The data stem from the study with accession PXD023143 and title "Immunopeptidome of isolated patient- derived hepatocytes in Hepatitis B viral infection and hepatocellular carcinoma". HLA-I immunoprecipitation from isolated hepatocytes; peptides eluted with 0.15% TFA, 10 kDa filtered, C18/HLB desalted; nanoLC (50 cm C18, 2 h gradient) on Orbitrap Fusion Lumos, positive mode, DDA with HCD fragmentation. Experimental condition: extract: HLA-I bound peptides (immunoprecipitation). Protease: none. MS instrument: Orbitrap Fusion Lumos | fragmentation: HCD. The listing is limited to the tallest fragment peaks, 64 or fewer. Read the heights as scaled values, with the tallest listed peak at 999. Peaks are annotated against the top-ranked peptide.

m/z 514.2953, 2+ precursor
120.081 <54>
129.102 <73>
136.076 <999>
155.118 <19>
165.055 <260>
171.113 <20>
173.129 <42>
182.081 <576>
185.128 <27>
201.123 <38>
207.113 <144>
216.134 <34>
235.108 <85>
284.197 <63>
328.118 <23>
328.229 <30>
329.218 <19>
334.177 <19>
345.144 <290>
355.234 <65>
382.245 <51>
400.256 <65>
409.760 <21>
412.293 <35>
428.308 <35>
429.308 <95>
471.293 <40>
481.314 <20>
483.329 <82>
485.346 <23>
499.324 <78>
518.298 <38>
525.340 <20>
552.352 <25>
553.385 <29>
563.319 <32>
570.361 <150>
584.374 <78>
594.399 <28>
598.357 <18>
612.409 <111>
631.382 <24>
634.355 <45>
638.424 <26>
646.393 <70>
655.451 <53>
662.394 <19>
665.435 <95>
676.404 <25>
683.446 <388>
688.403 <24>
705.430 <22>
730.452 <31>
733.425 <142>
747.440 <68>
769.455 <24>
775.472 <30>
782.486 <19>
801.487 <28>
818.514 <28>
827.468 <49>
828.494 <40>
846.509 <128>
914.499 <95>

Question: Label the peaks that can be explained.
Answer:
y1 +Y 182.08
y2 +Y 345.14
y7 827.47
y8 +S 914.50
b2 +IS 201.12
b3 +K 329.22
b4 +A 400.26
b6 +LV 612.41
b7 +A 683.45
b8 +Y 846.51
b4-H2O 382.25
b6-H2O 594.40
b7-H2O 665.44
b8-H2O 828.49
a2 173.13
a7 655.45
a8 818.51
internal VA 171.11
internal AL 185.13
internal AY-CO 207.11
internal SK 216.13
internal AY 235.11
internal ALV 284.20
internal VAY 334.18
internal ALVA 355.23
internal KALV 412.29
imm Y 136.08

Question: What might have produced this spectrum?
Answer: ISKALVAYY
Reliability: strong, 95%
Other possibilities: ISKAVLAYY, very weak, 5%
The peaks leave doubt about the order of one residue pair.

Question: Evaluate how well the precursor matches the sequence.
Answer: Computed m/z 514.2948, giving +1.0 ppm error.

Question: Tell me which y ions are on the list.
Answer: y1, y2, y7 and y8.

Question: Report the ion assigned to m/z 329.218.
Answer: The ion b3 accounts for m/z 329.218: the first 3 residues (ISK), charge 1+.